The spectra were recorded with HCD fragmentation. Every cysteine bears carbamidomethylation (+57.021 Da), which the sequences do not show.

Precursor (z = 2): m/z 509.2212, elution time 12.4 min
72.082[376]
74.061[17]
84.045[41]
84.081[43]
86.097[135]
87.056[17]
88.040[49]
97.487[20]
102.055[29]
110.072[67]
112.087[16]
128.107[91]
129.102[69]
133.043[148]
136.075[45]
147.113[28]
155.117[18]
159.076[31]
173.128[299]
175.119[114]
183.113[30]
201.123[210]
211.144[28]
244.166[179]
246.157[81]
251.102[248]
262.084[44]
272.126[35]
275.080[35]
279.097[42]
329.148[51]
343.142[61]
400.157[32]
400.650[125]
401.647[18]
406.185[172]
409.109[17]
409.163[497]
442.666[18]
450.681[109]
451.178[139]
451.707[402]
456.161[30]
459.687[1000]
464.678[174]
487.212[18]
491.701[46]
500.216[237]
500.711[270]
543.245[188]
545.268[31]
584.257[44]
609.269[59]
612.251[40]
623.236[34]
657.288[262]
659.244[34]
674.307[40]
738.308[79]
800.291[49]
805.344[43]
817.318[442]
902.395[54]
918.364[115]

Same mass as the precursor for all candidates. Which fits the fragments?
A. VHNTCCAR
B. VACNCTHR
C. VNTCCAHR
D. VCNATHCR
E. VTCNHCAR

Choice E, VTCNHCAR.

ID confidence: very strong
Explained peaks:
72.082  immonium V
74.061  immonium T
87.056  immonium N
110.072  immonium H
112.087  immonium R-NH3
133.043  immonium C(cam)
173.128  a2
175.119  y1
183.113  b2-H2O
201.123  b2
246.157  y2
262.084  internal TC
272.126  y4++
275.080  internal CN
329.148  y5++
343.142  b3-H2O
400.650  y6-NH3++
406.185  y3
409.163  y6++
450.681  y7-H2O++
451.178  y7-NH3++
459.687  y7++
500.216  parent-H2O++
500.711  parent-NH3++
543.245  y4
584.257  a5
612.251  b5
657.288  y5
800.291  y6-NH3
817.318  y6
918.364  y7